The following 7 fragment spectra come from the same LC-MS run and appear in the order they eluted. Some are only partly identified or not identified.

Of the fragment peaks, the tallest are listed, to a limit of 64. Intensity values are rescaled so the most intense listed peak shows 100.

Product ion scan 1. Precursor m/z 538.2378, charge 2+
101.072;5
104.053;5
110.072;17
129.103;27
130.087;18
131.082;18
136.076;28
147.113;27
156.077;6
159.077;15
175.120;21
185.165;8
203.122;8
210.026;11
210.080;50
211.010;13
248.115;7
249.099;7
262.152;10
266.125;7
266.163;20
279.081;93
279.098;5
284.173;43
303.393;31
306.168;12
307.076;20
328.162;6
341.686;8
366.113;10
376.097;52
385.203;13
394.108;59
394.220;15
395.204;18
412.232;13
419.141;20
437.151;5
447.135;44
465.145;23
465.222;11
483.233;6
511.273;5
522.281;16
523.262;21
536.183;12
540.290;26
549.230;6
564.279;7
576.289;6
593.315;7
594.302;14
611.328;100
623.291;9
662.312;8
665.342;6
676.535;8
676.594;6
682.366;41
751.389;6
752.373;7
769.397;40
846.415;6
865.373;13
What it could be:
- C(pyrocam)YSAAQQHK (75%)
Fragment matches:
m/z 101.072: imm(Q)
m/z 110.072: imm(H)
m/z 129.103: y1-H2O
m/z 130.087: y1-NH3
m/z 131.082: int. SA-CO
m/z 136.076: imm(Y)
m/z 147.113: y1
m/z 159.077: int. SA
m/z 266.125: int. QH
m/z 266.163: y2-H2O
m/z 279.081: a2
m/z 284.173: y2
m/z 306.168: y5++
m/z 307.076: b2
m/z 328.162: int. AQQ
m/z 341.686: y6++
m/z 366.113: a3
m/z 376.097: b3-H2O
m/z 385.203: y7++
m/z 394.108: b3
m/z 394.220: y3-H2O
m/z 395.204: y3-NH3
m/z 412.232: y3
m/z 437.151: a4
m/z 447.135: b4-H2O
m/z 465.145: b4
m/z 465.222: int. AQQH
m/z 522.281: y4-H2O
m/z 523.262: y4-NH3
m/z 536.183: b5
m/z 540.290: y4
m/z 594.302: y5-NH3
m/z 611.328: y5
m/z 665.342: y6-NH3
m/z 682.366: y6
m/z 751.389: y7-H2O
m/z 752.373: y7-NH3
m/z 769.397: y7

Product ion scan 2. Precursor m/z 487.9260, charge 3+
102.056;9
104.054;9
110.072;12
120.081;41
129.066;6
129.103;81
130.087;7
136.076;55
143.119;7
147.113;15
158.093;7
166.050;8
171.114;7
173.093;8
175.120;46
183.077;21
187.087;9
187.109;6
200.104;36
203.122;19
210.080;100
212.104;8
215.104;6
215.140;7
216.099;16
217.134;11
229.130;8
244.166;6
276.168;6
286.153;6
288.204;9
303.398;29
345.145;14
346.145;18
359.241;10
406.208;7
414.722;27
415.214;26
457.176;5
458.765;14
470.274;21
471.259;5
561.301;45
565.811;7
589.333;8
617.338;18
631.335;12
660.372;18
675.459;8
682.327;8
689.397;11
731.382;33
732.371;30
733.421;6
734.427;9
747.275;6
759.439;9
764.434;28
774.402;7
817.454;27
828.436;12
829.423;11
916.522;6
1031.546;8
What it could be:
- AQMVDVGAKPSTTR isolated at M+1 (99%)
Fragment matches:
m/z 104.054: imm(M)
m/z 158.093: y1-NH3
m/z 175.120: y1
m/z 183.077: b2-NH3
m/z 200.104: b2
m/z 276.168: y2
m/z 346.145: int. MVD
m/z 458.765: y9++
m/z 561.301: y5
m/z 565.811: y11++
m/z 631.335: y12++
m/z 689.397: y6
m/z 817.454: y8
m/z 916.522: y9
m/z 1031.546: y10

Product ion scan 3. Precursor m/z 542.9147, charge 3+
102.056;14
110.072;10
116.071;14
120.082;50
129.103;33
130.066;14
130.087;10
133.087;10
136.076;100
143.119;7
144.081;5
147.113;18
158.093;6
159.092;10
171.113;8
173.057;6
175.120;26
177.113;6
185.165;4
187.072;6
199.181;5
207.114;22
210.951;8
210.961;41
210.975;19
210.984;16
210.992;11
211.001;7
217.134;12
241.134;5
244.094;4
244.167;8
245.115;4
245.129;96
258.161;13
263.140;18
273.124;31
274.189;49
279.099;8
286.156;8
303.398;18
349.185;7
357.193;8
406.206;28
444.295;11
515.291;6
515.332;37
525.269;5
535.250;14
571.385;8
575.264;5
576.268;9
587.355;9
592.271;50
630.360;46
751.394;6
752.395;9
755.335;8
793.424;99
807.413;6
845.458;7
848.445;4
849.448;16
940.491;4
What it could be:
- WVAVGDENYGEGSSR isolated at M+1 (99%)
Fragment matches:
m/z 102.056: imm(E)
m/z 136.076: imm(Y)
m/z 158.093: y1-NH3
m/z 159.092: imm(W)
m/z 175.120: y1
m/z 244.094: int. GEG
m/z 258.161: a2
m/z 286.156: b2
m/z 349.185: y3
m/z 357.193: b3
m/z 406.206: y4
m/z 535.250: y5
m/z 592.271: y6
m/z 755.335: y7

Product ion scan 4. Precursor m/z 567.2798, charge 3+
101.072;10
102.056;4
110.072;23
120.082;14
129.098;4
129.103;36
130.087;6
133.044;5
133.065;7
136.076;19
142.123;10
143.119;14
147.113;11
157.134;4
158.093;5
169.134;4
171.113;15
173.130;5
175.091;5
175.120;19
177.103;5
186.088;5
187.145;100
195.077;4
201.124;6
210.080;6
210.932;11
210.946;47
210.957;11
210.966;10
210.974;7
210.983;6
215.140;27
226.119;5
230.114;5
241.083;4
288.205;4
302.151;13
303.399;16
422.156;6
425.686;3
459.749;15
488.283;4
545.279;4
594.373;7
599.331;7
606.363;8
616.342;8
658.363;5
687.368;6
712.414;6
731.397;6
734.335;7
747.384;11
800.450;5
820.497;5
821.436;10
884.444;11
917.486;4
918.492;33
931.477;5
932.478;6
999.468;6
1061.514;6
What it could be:
- LTQEDIDHMQEIAR isolated at M+1 (99%)
Fragment matches:
m/z 101.072: imm(Q)
m/z 102.056: imm(E)
m/z 110.072: imm(H)
m/z 158.093: y1-NH3
m/z 175.120: y1
m/z 187.145: a2
m/z 215.140: b2
m/z 488.283: y4
m/z 616.342: y5
m/z 734.335: y12-NH3++
m/z 747.384: y6
m/z 884.444: y7
m/z 999.468: y8

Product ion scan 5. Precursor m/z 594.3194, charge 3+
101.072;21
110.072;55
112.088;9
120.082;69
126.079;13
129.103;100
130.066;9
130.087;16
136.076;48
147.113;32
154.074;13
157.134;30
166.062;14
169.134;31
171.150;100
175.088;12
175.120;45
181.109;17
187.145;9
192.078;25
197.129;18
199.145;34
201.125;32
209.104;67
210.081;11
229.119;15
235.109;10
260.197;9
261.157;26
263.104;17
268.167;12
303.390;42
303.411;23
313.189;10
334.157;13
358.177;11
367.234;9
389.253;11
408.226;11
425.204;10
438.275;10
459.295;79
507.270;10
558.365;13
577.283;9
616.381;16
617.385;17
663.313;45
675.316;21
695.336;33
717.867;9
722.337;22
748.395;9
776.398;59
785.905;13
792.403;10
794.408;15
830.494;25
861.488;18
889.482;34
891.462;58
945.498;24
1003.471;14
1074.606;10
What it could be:
- FTREEIIPVAAQYDK isolated at M+1 (99%)
Fragment matches:
m/z 101.072: imm(Q)
m/z 112.088: imm(R-NH3)
m/z 120.082: imm(F)
m/z 129.103: y1-H2O
m/z 130.087: y1-NH3
m/z 136.076: imm(Y)
m/z 147.113: y1
m/z 268.167: int. PVA
m/z 425.204: y3
m/z 663.313: b5
m/z 695.336: y6
m/z 776.398: b6
m/z 794.408: y7
m/z 861.488: a7
m/z 889.482: b7
m/z 891.462: y8

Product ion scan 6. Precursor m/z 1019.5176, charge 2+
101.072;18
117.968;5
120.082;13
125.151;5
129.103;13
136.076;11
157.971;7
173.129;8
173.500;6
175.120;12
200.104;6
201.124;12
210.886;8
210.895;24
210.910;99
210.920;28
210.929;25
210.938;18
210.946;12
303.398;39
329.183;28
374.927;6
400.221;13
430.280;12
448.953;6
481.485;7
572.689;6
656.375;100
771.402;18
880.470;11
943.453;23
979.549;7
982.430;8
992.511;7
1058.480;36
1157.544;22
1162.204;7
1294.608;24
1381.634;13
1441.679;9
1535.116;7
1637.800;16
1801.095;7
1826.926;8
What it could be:
- SIQAPVFHVN(deam)GDDPEALAR isolated at M+1 (90%)
Fragment matches:
m/z 101.072: imm(Q)
m/z 120.082: imm(F)
m/z 173.129: a2
m/z 175.120: y1
m/z 200.104: int. QA
m/z 201.124: b2
m/z 329.183: b3
m/z 400.221: b4
m/z 430.280: y4
m/z 656.375: y6
m/z 771.402: y7
m/z 880.470: b8
m/z 943.453: y9
m/z 979.549: b9
m/z 1058.480: y10
m/z 1157.544: y11
m/z 1294.608: y12
m/z 1381.634: b13
m/z 1441.679: y13
m/z 1637.800: y15

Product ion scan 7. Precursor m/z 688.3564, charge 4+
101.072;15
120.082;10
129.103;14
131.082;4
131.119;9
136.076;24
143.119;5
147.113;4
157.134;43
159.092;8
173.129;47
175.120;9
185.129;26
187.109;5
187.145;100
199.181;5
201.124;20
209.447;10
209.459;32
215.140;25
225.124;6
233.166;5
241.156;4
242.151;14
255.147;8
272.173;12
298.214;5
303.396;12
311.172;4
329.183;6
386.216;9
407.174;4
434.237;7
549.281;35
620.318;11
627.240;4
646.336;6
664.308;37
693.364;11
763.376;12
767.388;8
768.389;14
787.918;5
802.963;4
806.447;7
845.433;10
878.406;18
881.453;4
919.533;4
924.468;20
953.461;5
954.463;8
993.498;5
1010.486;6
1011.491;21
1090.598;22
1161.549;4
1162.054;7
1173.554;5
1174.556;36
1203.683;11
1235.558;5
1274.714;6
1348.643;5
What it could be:
- ALLQSLSEEYKHLDELDVDYNPR isolated at M+3 (85%)
Fragment matches:
m/z 101.072: imm(Q)
m/z 136.076: imm(Y)
m/z 157.134: a2
m/z 175.120: y1
m/z 185.129: b2
m/z 255.147: y2-NH3
m/z 272.173: y2
m/z 298.214: b3
m/z 311.172: int. LQS-H2O
m/z 329.183: int. LQS
m/z 386.216: y3
m/z 549.281: y4
m/z 664.308: y5
m/z 763.376: y6
m/z 878.406: y7
m/z 953.461: y15++
m/z 1161.549: y19++
m/z 1162.054: y19++ M+1
m/z 1235.558: y10
m/z 1348.643: y11

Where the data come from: Sampled organism(s): Drosophila melanogaster. For digestion, trypsin was used. The spectra were recorded with HCD fragmentation.